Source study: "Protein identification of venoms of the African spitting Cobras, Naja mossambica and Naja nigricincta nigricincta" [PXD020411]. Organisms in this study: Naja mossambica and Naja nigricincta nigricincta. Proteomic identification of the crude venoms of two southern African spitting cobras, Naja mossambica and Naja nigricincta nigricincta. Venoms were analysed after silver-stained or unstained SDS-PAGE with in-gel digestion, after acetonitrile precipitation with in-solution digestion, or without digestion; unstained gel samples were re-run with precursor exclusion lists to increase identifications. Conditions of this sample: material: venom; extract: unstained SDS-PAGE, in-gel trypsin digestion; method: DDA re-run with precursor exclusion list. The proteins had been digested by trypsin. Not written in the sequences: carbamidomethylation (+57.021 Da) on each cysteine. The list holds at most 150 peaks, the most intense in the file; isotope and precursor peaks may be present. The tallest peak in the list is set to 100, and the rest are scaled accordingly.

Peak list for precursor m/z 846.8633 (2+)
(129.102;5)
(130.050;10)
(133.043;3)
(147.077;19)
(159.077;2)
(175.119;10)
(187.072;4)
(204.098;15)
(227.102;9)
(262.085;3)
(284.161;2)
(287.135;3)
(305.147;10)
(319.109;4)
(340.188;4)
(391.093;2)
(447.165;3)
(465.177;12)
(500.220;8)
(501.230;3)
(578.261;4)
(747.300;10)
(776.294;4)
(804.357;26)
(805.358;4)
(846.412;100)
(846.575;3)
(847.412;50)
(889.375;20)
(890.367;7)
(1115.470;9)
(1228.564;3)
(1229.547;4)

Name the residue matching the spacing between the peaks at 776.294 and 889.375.
A residue mass of 113.084, that of leucine or isoleucine (L/I), matches the observed gap of 113.081.

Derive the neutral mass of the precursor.
(m/z − 1.00728) × 2 = 1691.712 Da.

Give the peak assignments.
y1: 147.077
y2: 204.098
y3: 305.147
y4: 465.177
y5: 578.261
y7: 804.357
b5: 501.230
b7: 776.294
b8: 889.375
b10: 1115.470
b11: 1228.564
y1-NH3: 130.050
y2-NH3: 187.072
y3-H2O: 287.135
y4-H2O: 447.165
internal TG: 159.077
internal PE: 227.102
internal CT: 262.085
internal CTG: 319.109
internal LPE: 340.188
internal DDC: 391.093
internal PELC: 500.220
imm(C(cam)): 133.043
y7 isotope: 805.358

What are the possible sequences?
AAKDDCDLPELCTGQ (99%)

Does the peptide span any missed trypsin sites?
1 left uncut: after K3.